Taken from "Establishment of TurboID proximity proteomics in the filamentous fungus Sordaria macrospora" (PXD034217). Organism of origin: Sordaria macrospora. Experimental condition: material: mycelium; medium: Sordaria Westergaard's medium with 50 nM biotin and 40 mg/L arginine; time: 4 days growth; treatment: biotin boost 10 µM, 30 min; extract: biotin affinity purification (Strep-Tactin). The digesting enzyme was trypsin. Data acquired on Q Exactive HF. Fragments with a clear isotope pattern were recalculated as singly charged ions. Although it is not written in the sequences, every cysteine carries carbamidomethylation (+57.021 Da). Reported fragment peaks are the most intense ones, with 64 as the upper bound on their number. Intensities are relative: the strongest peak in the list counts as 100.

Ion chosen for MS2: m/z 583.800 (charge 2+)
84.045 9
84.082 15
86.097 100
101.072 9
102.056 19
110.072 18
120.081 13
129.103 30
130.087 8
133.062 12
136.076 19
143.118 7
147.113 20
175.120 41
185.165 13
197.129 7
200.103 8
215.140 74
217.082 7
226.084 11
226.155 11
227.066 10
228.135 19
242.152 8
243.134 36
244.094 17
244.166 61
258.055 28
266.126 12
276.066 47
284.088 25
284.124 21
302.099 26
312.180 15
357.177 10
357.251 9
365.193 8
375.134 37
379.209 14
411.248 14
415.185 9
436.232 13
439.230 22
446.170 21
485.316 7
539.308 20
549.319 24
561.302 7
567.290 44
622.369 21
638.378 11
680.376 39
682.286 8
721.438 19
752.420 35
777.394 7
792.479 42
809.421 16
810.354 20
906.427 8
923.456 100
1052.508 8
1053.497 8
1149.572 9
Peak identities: {"imm Q-NH3": 84.05, "imm K-NH3": 84.08, "imm L/I": 86.10, "imm Q": 101.07, "imm H": 110.07, "y1-H2O": 129.10, "y1-NH3": 130.09, "y1": 147.11, "y2-H2O": 226.16, "int QL": 242.15, "y2": 244.17, "b2-H2O": 258.06, "int HQ": 266.13, "b2": 276.07, "y3": 357.25, "int VHQ": 365.19, "b3": 375.13, "int HQL": 379.21, "int AVHQ": 436.23, "b4": 446.17, "y5": 622.37, "y6": 721.44, "y7": 792.48, "b7": 810.35}
Sequence: (fo)-SCVAVHQLPK
Posterior probability: 0.75
Not ruled out: S(fo)CVAVHQLPK (confidence 0.15)
Taxon: Sordaria macrospora; Neutral mass: 1165.585 Da